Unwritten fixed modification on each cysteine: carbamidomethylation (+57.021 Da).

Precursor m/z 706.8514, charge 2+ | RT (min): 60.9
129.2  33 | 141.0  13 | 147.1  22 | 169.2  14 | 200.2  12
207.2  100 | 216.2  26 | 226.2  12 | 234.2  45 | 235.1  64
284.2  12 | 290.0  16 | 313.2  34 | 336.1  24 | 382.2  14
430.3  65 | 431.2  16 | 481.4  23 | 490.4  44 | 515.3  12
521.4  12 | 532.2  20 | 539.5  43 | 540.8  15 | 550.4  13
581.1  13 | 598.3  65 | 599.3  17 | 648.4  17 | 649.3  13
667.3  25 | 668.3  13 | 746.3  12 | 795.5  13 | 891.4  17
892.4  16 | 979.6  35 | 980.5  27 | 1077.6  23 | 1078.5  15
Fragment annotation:
129.2: y1-H2O
147.1: y1
207.2: a2
216.2: y2-H2O
234.2: y2
235.1: b2
336.1: b3
430.3: y4
431.2: y4 13C
490.4: y10-H3PO4++
539.5: y10++
540.8: y11-H3PO4++ or b10++
598.3: y6
599.3: y6 13C
648.4: b6
667.3: y7-H3PO4
668.3: y7-H3PO4 13C
795.5: y8-H3PO4
979.6: y10-H3PO4
980.5: y9
1077.6: y10
1078.5: y10 13C
Best match: SFTPSKS(ph)PAPVSK (very strong)
Formula: C60H98N15O22P | Precursor error: +9.5 ppm | Explained intensity: 73% | Cleavages seen: 8 of 12 | From protein: Actin-binding protein (ABP1, P15891) | Protein's organism: Saccharomyces cerevisiae | Observed mass: 1411.688 Da | Order taken from the database: S1-F2, S5-K6, P8-A9, P10-V11

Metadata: The sample analysed here came from Saccharomyces cerevisiae. The protease used was trypsin. Recorded on Orbitrap Fusion Lumos. MS2 resolution: low (0.5 m/z tolerance).